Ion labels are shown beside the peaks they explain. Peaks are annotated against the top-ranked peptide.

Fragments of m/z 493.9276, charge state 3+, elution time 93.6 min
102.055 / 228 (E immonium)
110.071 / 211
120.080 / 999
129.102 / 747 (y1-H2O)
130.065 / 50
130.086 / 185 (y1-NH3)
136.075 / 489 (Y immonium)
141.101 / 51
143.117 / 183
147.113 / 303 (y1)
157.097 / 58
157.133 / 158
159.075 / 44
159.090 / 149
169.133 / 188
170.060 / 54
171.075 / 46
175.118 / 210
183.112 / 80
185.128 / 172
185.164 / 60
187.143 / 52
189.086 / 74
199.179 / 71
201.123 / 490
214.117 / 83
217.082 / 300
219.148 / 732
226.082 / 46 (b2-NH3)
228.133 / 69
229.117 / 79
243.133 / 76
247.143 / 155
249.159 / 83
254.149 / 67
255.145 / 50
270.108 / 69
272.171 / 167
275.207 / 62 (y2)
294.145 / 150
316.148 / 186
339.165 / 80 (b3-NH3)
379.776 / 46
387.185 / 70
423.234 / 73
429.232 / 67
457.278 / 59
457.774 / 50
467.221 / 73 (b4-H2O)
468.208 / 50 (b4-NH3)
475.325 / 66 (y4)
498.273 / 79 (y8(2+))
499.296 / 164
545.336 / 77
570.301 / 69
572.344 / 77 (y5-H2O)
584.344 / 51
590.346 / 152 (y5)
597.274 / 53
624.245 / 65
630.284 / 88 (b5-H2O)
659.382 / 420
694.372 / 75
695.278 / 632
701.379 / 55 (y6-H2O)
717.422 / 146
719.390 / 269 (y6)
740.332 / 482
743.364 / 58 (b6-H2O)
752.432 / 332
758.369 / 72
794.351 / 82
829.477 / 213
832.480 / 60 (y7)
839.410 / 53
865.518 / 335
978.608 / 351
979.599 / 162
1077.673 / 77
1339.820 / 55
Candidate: QNLEYLEDSLKK
Match probability: 0.99
Elemental formula: C65H106N16O23
Theoretical neutral mass: 1478.7617 Da
Bonds covered: 7 of 11
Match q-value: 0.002
Order not fixed by the main ion series: Q1-E4, S9-L10

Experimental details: Sample source (organism): Saccharomyces cerevisiae. Peptides were produced with trypsin as the protease. MS used: Q Exactive.